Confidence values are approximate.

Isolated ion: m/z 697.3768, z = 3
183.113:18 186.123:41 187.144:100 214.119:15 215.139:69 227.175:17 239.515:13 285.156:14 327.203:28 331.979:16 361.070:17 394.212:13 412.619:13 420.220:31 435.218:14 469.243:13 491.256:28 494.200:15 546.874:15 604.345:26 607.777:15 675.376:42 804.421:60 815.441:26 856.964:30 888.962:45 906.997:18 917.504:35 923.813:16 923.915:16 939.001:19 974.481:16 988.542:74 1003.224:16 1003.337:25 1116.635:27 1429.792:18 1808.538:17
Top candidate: TLVM(+15.99)AEEALKAIEAIASTGR - confident
PTMs: oxidation on M4; Elemental formula: C89H156N24O31S; Theoretical neutral mass: 2089.1089 Da; Mass error: -0.2 ppm; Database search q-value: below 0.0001; Species: Chlorobaculum tepidum; Order not shown by the fragments: T1-L2, A5-E6, E7-L9, S17-R20
Fragment matches: 420.220 [y(4)], 491.256 [y(5)], 604.345 [y(6)], 675.376 [y(7)], 804.421 [y(8)], 917.504 [y(9)], 988.542 [y(10)], 1116.635 [y(11)], 1429.792 [y(14)], 815.441 [y(16)++], 888.962 [y(17)++], 215.139 [b(2)], 974.481 [b(9)], 856.964 [y(17)-CH4SO++], 187.144 [a(2)]

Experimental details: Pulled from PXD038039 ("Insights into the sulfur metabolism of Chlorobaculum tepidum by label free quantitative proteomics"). Sample source (organism): Chlorobaculum tepidum TLS. Sample details: material: whole cell lysate; time: 40 hours post incubation. Digestion of the proteins employed trypsin. Peptides were fragmented with HCD.